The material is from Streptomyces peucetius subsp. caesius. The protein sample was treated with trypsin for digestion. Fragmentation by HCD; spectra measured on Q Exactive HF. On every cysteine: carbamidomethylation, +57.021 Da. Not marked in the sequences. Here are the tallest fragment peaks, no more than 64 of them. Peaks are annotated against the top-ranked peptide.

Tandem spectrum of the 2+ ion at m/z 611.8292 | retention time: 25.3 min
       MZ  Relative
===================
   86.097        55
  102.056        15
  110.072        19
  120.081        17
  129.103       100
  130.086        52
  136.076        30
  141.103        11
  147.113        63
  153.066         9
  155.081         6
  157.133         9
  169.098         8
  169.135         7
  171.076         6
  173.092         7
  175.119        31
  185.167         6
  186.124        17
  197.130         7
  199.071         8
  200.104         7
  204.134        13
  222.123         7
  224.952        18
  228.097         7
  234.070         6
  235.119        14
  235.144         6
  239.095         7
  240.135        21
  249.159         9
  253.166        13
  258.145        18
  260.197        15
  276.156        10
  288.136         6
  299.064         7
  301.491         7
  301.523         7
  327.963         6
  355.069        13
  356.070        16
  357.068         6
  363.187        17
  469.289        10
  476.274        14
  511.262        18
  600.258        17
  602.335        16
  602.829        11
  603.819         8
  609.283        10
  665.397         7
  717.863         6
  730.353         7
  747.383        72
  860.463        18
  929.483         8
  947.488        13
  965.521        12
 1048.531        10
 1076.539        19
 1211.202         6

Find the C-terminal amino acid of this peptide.
Lysine, i.e. K.

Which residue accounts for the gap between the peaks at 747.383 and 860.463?
A gap of 113.080 fits leucine or isoleucine (L/I), residue mass 113.084.

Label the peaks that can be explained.
- 147.113: y1 +K
- 276.156: y2 +E
- 363.187: y3 +S
- 476.274: y4 +I
- 469.289: b4
- 747.383: b6 +YD
- 860.463: b7 +I
- 947.488: b8 +S
- 1076.539: b9 +E
- 129.103: y1-H2O
- 130.086: y1-NH3
- 258.145: y2-H2O
- 253.166: b2-NH3
- 730.353: b6-NH3
- 929.483: b8-H2O
- 200.104: internal AQ
- 86.097: imm. L/I
- 102.056: imm. E
- 136.076: imm. Y

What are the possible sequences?
LRAQYDISEK - 99%

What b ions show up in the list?
b4, b6, b7, b8 and b9.